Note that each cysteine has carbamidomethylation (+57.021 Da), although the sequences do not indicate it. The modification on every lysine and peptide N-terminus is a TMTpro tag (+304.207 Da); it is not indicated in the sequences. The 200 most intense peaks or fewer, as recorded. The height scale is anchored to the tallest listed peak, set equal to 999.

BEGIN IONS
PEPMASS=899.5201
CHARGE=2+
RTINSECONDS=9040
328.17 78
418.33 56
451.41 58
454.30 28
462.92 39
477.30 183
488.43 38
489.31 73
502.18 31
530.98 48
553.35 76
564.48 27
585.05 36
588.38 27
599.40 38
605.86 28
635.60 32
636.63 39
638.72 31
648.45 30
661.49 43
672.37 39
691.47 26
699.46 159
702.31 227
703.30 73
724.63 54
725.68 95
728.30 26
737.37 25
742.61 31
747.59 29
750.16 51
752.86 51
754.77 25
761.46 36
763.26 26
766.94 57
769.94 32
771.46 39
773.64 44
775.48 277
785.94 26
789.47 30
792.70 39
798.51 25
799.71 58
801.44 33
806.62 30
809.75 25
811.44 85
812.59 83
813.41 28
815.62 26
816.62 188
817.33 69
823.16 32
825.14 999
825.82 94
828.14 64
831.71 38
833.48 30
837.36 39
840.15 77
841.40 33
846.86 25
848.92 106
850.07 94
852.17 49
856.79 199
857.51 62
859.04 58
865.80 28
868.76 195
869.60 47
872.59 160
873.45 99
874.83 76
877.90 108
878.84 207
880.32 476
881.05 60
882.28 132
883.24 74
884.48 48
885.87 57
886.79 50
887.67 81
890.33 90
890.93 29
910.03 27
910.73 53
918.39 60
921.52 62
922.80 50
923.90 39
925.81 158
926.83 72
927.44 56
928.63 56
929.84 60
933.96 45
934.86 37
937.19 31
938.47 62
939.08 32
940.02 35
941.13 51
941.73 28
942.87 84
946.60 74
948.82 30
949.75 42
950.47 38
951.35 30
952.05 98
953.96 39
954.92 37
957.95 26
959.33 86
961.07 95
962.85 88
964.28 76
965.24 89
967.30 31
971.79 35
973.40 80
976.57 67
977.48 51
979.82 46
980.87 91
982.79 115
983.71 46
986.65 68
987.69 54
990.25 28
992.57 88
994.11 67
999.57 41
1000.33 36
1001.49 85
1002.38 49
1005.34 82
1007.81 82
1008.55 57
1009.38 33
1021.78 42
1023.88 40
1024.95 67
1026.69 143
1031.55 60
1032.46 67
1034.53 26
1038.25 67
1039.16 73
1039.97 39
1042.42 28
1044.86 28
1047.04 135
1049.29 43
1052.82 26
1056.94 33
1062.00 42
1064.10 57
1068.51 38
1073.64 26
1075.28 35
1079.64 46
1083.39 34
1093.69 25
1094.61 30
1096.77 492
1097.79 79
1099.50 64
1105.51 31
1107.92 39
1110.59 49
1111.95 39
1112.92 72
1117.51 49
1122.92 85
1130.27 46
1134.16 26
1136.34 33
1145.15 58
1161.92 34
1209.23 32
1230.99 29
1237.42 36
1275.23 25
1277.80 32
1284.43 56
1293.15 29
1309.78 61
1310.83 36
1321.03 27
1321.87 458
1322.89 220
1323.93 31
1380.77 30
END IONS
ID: LAPLLLGNPQPMVM (near certain, 99%)
Modified residues: only the fixed ones | Monoisotopic mass: 1797.0217 Da | Intensity explained: 19% | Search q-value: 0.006 | Taxon: Homo sapiens | Residues the ladder does not order: P3-L4, P9-Q10, P11-M14
Annotated peaks: 477.30 is y4, 702.31 is y6, 816.62 is y7, 1309.78 is y12, 1380.77 is y13, 418.33 is b1, 489.31 is b2, 699.46 is b4, 925.81 is b6, 982.79 is b7, 1096.77 is b8, 1321.87 is b10, 703.30 is y6 M+1, 926.83 is b6 M+1, 983.71 is b7 M+1, 1097.79 is b8 M+1, 1310.83 is y12 M+1, 1322.89 is b10 M+1

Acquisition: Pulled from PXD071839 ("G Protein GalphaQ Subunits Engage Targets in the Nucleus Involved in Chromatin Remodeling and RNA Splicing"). Organism of origin: Homo sapiens. The sample was digested using trypsin. Acquisition details: instrument Orbitrap Fusion, fragmentation CID. Fragments were measured at unit resolution, so match them within 0.5 m/z.